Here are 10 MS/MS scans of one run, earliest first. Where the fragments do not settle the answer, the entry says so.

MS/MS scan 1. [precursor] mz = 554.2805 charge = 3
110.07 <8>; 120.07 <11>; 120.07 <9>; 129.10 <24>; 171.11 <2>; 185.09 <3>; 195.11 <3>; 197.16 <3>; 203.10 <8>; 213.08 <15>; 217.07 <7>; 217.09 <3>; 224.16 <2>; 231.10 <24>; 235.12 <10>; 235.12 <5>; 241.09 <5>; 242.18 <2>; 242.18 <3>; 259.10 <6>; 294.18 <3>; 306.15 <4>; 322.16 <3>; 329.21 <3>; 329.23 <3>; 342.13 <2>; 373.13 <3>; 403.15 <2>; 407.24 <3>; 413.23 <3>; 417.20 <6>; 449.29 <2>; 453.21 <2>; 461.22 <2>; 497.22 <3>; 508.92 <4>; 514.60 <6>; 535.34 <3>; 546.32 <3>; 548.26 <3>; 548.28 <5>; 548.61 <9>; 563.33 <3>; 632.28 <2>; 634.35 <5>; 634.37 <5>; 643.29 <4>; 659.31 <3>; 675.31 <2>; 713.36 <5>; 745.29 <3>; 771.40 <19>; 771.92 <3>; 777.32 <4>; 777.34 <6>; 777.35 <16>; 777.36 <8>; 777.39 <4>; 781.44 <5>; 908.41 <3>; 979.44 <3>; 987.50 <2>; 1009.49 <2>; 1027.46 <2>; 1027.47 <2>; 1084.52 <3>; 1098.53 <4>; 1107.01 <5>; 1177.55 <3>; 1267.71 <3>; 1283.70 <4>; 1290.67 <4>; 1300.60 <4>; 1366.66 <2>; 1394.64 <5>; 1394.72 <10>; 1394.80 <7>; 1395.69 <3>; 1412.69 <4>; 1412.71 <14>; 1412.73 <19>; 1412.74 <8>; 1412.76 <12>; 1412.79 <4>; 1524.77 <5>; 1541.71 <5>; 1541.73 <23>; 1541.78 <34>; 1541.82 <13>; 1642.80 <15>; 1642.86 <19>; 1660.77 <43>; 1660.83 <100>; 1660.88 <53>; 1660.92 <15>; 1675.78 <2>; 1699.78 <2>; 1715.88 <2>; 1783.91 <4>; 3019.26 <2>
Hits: {"KLSPHAFKTESGEET": "98%"}
Mass error: +5.6 ppm; Bonds covered: 8 of 14
Assignments: y1 = 120.07 | y9 = 1027.46 | y10 = 1098.53 | b2 = 242.18 | b3 = 329.21 | b5 = 563.33 | b6 = 634.37 | b7 = 781.44 | b12 = 1283.70 | b13 = 1412.71 | b14 = 1541.78 | b14²⁺ = 771.40 | y2-H2O = 231.10 | b5-NH3 = 546.32 | b13-H2O = 1394.72 | b13-NH3 = 1395.69 | b14-NH3 = 1524.77 | a5 = 535.34 | p-H2O³⁺ = 548.28 | p-NH3³⁺ = 548.61 | p = 1660.83 | internal PHA = 306.15 | internal ESGE = 403.15 | immonium H = 110.07

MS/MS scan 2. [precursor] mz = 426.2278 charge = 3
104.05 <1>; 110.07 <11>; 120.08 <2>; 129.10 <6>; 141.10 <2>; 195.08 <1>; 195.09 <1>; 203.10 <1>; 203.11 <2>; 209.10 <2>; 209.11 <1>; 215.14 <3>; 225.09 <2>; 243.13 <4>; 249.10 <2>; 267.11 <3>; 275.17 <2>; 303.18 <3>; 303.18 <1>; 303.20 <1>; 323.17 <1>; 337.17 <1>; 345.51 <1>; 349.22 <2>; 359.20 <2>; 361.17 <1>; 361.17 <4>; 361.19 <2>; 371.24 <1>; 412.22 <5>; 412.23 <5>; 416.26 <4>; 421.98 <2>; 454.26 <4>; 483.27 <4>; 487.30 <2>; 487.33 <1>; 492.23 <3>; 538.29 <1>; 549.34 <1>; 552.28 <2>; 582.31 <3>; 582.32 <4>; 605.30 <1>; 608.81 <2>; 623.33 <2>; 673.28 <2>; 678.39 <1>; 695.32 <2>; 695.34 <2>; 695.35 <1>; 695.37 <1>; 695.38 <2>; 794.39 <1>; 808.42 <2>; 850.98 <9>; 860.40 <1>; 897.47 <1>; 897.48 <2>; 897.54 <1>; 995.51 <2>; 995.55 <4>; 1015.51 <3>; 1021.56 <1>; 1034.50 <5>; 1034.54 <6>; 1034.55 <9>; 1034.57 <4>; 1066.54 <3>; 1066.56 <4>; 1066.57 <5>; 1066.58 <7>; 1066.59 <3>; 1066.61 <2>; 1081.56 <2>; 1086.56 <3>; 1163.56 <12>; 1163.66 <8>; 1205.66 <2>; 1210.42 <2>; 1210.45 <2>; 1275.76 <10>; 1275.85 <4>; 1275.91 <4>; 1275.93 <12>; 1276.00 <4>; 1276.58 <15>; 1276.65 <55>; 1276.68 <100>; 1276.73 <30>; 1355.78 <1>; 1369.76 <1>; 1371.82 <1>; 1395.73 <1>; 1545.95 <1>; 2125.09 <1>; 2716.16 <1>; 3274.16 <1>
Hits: {"IEHSVEVAHGKA": "90%"}
Mass error: +3.5 ppm; Bonds covered: 7 of 11
Assignments: y3 = 275.17 | y4 = 412.23 | y5 = 483.27 | y6 = 582.32 | y9 = 897.48 | y10 = 1034.54 | y10³⁺ = 345.51 | y11 = 1163.56 | y11²⁺ = 582.31 | b2 = 243.13 | b6 = 695.34 | b7 = 794.39 | a2 = 215.14 | p = 1276.65 | immonium H = 110.07

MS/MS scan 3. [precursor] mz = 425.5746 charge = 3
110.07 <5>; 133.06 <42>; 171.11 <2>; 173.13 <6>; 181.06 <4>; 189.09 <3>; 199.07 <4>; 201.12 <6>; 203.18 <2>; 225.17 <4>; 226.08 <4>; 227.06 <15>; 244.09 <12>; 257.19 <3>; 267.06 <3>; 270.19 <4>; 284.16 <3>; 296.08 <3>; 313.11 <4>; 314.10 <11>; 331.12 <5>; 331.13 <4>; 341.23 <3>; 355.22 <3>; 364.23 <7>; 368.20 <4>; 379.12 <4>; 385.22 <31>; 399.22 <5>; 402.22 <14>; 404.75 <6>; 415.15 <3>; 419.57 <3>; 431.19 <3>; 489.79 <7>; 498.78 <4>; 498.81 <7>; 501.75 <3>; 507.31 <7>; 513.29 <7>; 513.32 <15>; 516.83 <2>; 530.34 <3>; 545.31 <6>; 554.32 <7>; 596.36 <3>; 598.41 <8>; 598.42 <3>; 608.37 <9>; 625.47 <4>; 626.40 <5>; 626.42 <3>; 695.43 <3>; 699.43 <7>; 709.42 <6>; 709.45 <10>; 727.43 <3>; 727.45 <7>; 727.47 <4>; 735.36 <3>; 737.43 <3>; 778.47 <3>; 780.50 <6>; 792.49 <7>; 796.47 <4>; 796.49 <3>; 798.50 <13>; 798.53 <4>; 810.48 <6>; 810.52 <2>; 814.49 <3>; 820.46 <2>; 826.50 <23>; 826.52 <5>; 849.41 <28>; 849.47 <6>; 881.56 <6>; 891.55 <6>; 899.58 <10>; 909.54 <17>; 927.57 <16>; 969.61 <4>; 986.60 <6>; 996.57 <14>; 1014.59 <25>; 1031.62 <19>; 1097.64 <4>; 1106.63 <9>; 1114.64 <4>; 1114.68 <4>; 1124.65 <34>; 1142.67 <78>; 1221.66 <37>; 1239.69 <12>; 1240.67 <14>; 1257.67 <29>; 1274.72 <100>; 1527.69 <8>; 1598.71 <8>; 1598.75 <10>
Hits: {"RLDKLTVTSQN": "98%"}
Mass error: +2.3 ppm; Bonds covered: 9 of 10
Assignments: y1 = 133.06 | b2 = 270.19 | b3 = 385.22 | b4 = 513.32 | b5 = 626.40 | b6 = 727.45 | b6²⁺ = 364.23 | b7 = 826.52 | b8 = 927.57 | b9 = 1014.59 | b10 = 1142.67 | y2-NH3 = 244.09 | y3-NH3 = 331.12 | y4-H2O = 431.19 | b6-H2O = 709.42 | b6-H2O²⁺ = 355.22 | b7-H2O²⁺ = 404.75 | b8-H2O = 909.54 | b9-H2O = 996.57 | b9-H2O²⁺ = 498.81 | b10-H2O = 1124.65 | a5 = 598.41 | a7 = 798.53 | a8 = 899.58 | a9 = 986.60 | p-H2O³⁺ = 419.57 | p = 1274.72

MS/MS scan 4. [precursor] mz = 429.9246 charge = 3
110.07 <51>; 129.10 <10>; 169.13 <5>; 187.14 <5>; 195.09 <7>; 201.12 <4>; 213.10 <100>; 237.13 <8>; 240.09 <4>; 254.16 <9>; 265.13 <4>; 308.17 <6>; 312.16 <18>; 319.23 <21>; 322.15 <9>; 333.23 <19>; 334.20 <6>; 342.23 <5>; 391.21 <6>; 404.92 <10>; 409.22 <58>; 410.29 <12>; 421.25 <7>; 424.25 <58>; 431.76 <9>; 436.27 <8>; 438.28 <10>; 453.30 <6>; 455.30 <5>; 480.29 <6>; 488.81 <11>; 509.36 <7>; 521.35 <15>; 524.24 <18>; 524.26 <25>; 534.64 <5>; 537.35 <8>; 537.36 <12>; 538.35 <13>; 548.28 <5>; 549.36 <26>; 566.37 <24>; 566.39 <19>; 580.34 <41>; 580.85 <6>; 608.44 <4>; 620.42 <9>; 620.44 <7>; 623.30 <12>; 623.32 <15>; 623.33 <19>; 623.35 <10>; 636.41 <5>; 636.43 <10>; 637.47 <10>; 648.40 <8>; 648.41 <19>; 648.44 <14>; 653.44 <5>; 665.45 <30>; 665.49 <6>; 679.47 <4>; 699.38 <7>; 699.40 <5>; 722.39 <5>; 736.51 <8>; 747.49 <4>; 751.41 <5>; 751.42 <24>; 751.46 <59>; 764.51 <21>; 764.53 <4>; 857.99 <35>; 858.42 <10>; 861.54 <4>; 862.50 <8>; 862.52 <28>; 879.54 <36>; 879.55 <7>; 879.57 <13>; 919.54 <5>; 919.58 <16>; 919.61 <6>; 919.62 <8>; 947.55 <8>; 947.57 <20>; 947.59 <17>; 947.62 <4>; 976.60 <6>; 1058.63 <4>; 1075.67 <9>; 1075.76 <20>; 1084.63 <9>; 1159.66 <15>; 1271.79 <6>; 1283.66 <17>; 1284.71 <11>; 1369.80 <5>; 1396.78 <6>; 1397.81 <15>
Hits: {"KPRAIVVDPVHG": "99%"}
Mass error: +4.7 ppm; Bonds covered: 8 of 11
Assignments: y2 = 213.10 | y3 = 312.16 | y4 = 409.22 | y5 = 524.24 | y6 = 623.32 | y7 = 722.39 | y11 = 1159.66 | y11²⁺ = 580.34 | b4 = 453.30 | b5 = 566.37 | b6 = 665.45 | b6²⁺ = 333.23 | b7 = 764.51 | b8 = 879.54 | b9 = 976.60 | b9²⁺ = 488.81 | b10 = 1075.67 | b10²⁺ = 538.35 | y2-H2O = 195.09 | y4-H2O = 391.21 | b4-NH3 = 436.27 | b5-NH3 = 549.36 | b6-NH3 = 648.41 | b7-NH3 = 747.49 | b8-H2O = 861.54 | b8-NH3 = 862.52 | b8-NH3²⁺ = 431.76 | b9-NH3²⁺ = 480.29 | b10-NH3 = 1058.63 | a7 = 736.51 | p-NH3³⁺ = 424.25 | internal VH = 237.13 | internal PR = 254.16 | internal PRAI = 438.28 | internal PRAIV = 537.35 | internal PRAIVV = 636.41 | immonium H = 110.07

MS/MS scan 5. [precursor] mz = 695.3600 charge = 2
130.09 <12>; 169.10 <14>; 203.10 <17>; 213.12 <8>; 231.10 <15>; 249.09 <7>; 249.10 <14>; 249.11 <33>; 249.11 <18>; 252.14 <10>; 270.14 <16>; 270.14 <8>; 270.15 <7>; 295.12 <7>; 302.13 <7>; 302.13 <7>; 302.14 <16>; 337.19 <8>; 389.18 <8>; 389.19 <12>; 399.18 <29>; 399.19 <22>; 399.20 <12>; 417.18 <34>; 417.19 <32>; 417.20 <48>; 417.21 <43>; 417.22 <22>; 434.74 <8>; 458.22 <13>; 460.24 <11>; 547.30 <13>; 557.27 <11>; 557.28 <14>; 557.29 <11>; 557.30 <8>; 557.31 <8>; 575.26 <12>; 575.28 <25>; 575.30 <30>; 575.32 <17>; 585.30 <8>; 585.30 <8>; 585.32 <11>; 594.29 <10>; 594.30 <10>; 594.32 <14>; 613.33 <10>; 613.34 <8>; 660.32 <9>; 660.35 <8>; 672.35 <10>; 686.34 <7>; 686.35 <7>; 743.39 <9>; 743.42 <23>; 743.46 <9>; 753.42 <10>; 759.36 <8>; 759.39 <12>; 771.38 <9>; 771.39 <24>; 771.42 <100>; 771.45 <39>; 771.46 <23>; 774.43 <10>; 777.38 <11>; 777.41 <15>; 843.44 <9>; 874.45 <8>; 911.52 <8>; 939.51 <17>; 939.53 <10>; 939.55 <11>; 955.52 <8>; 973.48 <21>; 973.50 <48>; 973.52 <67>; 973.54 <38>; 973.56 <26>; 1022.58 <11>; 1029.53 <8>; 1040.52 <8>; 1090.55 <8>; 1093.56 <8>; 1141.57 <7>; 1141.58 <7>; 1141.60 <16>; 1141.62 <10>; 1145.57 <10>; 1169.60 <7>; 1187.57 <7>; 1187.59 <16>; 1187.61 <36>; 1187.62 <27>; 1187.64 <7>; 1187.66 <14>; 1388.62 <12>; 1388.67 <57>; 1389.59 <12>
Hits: {"TTPPGHSVPVPATE": "90%"}
Mass error: +8.5 ppm; Bonds covered: 6 of 13
Assignments: y2 = 249.11 | y4 = 417.20 | y6 = 613.33 | y11 = 1090.55 | y12 = 1187.61 | y12²⁺ = 594.30 | b2 = 203.10 | b8 = 777.38 | b8²⁺ = 389.19 | b9 = 874.45 | b10 = 973.52 | b12 = 1141.60 | y2-H2O = 231.10 | y3-H2O = 302.13 | y4-H2O = 399.19 | y12-H2O = 1169.60 | y12-H2O²⁺ = 585.30 | b7-H2O = 660.32 | b8-H2O = 759.39 | b10-H2O = 955.52 | p-H2O²⁺ = 686.35 | internal PPG = 252.14 | internal PAT = 270.14 | internal PPGHSV = 575.30

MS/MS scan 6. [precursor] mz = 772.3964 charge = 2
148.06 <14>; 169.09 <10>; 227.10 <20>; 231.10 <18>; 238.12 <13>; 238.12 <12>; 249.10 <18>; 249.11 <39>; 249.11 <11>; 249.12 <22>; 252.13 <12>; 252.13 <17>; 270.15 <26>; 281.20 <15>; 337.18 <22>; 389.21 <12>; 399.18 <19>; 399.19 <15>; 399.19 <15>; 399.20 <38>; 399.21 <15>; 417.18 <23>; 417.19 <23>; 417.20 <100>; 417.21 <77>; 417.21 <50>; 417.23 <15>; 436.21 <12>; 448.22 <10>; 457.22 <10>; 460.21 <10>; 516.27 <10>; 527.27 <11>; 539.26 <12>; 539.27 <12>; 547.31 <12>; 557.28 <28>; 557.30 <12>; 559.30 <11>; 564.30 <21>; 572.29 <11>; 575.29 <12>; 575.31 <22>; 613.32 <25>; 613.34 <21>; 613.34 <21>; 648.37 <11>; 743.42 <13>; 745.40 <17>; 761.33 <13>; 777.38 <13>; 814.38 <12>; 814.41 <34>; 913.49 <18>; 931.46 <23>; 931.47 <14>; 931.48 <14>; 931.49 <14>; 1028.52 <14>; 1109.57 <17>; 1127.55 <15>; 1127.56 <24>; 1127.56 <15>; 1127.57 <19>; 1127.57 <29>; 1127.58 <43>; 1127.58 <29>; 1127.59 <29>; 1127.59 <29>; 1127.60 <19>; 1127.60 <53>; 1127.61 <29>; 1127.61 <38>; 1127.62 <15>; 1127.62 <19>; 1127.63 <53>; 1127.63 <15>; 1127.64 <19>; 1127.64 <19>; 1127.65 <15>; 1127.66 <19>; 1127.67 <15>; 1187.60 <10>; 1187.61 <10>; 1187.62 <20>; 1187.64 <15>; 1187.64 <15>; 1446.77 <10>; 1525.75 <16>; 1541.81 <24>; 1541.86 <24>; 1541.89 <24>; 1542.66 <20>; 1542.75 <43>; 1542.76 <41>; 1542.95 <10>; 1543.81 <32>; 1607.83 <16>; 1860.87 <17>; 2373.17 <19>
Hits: {"PGTTPPGHSVPVPATE": "90%"}
Mass error: +6.7 ppm; Bonds covered: 6 of 15
Assignments: y1 = 148.06 | y2 = 249.11 | y4 = 417.20 | y5 = 516.27 | y6 = 613.32 | y12 = 1187.60 | b10 = 931.47 | b11 = 1028.52 | b12 = 1127.58 | b12²⁺ = 564.30 | y2-H2O = 231.10 | y4-H2O = 399.19 | b3-H2O = 238.12 | b5-H2O = 436.21 | b9-H2O = 814.38 | b10-H2O²⁺ = 457.22 | b12-H2O = 1109.57

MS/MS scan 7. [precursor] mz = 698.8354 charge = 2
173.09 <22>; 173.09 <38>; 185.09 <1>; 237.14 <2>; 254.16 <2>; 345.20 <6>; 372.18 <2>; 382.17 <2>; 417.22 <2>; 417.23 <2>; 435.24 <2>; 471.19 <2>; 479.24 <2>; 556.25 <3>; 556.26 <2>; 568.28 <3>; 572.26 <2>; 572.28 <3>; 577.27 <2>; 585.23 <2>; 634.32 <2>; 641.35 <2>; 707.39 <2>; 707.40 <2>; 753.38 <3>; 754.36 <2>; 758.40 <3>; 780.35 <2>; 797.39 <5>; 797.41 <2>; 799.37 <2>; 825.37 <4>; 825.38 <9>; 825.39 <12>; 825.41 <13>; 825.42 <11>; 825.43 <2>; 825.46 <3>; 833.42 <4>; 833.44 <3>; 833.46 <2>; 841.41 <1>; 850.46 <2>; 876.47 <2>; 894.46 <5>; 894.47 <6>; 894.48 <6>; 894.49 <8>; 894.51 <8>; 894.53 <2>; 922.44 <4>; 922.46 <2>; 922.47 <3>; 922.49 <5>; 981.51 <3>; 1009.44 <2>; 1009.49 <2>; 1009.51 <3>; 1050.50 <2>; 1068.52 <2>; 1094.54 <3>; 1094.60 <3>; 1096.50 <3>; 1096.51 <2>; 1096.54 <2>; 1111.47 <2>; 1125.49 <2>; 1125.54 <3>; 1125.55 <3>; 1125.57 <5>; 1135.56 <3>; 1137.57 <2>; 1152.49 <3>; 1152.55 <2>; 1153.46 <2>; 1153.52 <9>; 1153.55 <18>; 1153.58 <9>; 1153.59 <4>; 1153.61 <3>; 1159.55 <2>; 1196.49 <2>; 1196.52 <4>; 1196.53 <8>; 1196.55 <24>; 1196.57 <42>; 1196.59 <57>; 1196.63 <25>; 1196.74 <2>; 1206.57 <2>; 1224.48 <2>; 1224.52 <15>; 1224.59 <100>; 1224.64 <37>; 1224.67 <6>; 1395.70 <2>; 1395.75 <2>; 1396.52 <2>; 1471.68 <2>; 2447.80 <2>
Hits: {"(+42.01)-MEPRPTAPSSGAPG": "95%"}
Mass error: +7.9 ppm; Bonds covered: 9 of 13
Assignments: y2 = 173.09 | y7 = 572.26 | y10 = 841.41 | y12 = 1094.54 | b4 = 556.25 | b6 = 754.36 | b7 = 825.39 | b8 = 922.44 | b9 = 1009.49 | b10 = 1096.51 | b11 = 1153.52 | b11²⁺ = 577.27 | b12 = 1224.59 | b11-H2O = 1135.56 | b11-H2O²⁺ = 568.28 | b12-H2O = 1206.57 | a7 = 797.39 | a8 = 894.46 | a10 = 1068.52 | a11 = 1125.54 | a12 = 1196.57

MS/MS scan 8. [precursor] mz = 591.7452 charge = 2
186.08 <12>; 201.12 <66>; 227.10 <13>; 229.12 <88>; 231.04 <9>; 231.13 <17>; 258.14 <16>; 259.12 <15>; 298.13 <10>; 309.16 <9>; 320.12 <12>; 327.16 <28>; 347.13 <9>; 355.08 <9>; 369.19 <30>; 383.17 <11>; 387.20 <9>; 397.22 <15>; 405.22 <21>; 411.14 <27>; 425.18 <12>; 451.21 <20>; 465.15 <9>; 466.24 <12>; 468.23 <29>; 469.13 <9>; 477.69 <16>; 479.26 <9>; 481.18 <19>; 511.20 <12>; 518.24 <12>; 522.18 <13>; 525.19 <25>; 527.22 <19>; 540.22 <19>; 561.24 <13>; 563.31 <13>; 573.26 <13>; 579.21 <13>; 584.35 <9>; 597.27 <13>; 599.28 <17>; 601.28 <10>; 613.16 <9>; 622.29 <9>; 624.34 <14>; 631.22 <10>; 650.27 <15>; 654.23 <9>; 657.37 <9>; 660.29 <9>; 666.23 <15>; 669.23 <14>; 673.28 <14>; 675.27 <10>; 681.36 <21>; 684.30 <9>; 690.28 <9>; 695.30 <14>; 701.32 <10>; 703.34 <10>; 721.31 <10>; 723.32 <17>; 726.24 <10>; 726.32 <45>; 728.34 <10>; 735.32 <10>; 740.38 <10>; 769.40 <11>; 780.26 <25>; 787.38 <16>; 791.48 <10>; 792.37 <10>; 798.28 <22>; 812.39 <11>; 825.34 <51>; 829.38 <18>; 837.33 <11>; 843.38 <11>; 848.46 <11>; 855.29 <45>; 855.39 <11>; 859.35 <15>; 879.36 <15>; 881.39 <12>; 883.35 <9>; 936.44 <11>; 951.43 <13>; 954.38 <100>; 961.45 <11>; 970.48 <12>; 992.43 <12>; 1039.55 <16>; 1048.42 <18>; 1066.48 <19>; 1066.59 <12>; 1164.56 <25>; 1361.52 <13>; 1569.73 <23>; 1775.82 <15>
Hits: none found

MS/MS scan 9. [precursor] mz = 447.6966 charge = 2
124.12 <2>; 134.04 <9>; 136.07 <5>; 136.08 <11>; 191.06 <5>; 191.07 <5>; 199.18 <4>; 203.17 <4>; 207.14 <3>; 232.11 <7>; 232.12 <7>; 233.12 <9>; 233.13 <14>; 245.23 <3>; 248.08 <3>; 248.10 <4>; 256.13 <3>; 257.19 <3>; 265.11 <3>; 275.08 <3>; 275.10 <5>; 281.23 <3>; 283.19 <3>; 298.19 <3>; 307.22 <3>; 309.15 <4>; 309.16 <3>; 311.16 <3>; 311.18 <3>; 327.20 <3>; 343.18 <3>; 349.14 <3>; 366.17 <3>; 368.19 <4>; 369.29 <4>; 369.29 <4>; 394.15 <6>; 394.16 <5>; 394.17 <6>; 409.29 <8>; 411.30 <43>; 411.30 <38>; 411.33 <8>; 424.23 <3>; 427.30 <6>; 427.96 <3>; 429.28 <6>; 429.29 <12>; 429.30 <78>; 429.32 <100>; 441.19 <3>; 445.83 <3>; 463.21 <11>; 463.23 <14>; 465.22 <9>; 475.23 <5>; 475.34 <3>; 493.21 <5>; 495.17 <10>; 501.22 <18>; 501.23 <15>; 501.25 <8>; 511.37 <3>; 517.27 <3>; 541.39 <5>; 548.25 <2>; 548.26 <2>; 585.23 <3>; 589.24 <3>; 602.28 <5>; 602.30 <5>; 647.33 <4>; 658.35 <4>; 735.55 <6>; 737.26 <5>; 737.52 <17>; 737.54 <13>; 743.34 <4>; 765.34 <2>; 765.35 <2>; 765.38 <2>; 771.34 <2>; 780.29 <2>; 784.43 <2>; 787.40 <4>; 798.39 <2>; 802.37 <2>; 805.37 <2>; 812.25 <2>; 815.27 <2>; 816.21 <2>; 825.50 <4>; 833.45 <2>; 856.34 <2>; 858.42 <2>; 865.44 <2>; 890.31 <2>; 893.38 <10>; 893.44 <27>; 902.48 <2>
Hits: {"(+42.01)-SYTPGVGGD": "85%"}
Mass error: +2.2 ppm; Bonds covered: 7 of 8
Assignments: y1 = 134.04 | y2 = 191.06 | y3 = 248.10 | y6 = 501.23 | y7 = 602.28 | y8 = 765.34 | b3 = 394.16 | b5 = 548.25 | b2-H2O = 275.10 | b8-H2O = 743.34 | a2 = 265.11 | a3 = 366.17 | immonium Y = 136.08

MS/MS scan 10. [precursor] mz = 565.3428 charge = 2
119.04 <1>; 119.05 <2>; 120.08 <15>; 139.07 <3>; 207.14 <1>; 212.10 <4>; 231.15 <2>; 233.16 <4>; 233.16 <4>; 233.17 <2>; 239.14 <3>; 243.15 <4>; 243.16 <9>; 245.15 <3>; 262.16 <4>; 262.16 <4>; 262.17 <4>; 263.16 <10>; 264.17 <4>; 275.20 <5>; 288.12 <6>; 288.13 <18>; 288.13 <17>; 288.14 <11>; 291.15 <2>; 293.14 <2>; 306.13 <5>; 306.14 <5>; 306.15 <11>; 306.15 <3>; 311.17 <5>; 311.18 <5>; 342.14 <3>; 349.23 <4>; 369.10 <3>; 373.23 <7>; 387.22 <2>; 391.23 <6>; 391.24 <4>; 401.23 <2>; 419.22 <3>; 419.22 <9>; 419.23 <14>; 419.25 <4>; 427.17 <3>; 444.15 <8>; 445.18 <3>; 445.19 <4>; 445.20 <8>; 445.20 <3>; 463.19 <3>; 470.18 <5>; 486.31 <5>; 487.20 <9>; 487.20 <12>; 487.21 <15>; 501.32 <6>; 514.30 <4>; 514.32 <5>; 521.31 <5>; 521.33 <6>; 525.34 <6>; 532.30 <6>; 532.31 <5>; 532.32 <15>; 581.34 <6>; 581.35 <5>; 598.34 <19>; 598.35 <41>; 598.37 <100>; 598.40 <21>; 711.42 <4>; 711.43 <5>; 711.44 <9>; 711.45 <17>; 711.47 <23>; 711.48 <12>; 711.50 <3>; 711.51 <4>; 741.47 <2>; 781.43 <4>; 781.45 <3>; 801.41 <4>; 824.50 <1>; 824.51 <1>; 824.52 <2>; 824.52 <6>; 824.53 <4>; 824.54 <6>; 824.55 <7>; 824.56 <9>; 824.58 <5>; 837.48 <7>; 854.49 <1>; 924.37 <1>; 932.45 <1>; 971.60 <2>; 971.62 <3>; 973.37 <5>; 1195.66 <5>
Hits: none found

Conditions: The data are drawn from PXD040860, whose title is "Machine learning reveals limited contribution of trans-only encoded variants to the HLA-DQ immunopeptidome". Species: Homo sapiens. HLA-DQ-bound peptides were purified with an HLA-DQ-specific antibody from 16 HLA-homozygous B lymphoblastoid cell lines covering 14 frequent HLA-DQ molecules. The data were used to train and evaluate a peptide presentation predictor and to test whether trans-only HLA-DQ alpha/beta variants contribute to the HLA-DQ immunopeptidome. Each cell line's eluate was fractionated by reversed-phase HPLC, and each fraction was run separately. The sample: run type: fraction series; strain: IHW09075; material: HLA-homozygous B lymphoblastoid cells; medium: RPMI with 15% fetal bovine serum and sodium pyruvate; extract: HLA-DQ-bound peptides (SPVL3 antibody affinity eluate); fraction: RP-HPLC fraction 17. The experiment did not involve protease digestion of the sample. Instrument of acquisition: TripleTOF 5600.